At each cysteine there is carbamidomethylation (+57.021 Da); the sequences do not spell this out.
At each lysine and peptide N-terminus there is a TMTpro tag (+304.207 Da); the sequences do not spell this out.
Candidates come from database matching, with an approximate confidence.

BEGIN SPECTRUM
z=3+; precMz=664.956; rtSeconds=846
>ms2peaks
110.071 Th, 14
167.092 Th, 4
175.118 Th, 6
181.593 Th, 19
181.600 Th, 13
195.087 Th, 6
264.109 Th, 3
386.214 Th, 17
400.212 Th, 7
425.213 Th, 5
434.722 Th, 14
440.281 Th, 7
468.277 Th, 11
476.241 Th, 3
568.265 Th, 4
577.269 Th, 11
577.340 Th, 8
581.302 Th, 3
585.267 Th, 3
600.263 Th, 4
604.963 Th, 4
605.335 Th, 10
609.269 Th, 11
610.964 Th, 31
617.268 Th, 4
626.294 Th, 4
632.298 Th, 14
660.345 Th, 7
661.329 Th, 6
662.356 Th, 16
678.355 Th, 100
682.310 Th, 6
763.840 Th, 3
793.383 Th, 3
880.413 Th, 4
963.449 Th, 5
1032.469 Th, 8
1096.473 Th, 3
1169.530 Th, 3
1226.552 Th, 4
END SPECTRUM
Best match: YHGHS(ph)M(ox)SDPGVSYR
How sure: 99%
PTMs: phosphorylation on S5 and oxidation on M6
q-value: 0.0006
Species: Mus musculus
Measured neutral mass: 1991.846 Da
Fragment assignments: 175.118 y1, 425.213 y3, 581.302 y5, 678.355 y6, 793.383 y7, 880.413 y8, 468.277 b1, 605.335 b2, 662.356 b3, 400.212 b4(2+), 660.345 y6-H2O, 661.329 y6-NH3, 963.449 y9-CH4SO, 1096.473 y10-H3PO4, 617.268 y11-H3PO4(2+), 434.722 b5-H3PO4(2+), 609.269 b8-H3PO4(2+), 440.281 a1, 577.340 a2, 632.298 prec-H3PO4(3+), 167.092 int. HG-CO, 195.087 int. HG, 110.071 immonium H

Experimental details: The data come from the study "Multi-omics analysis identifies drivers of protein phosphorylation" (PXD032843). The analysed material came from Mus musculus. Experimental condition: strain: Collaborative Cross strains (mixed in multiplex); material: heart; treatment: fasted 6 hours; extract: Fe-NTA phosphopeptide enrichment; multiplexed samples: male and female mice of 58 Collaborative Cross strains plus pooled reference. The proteins had been digested by trypsin. The spectra were recorded with HCD fragmentation.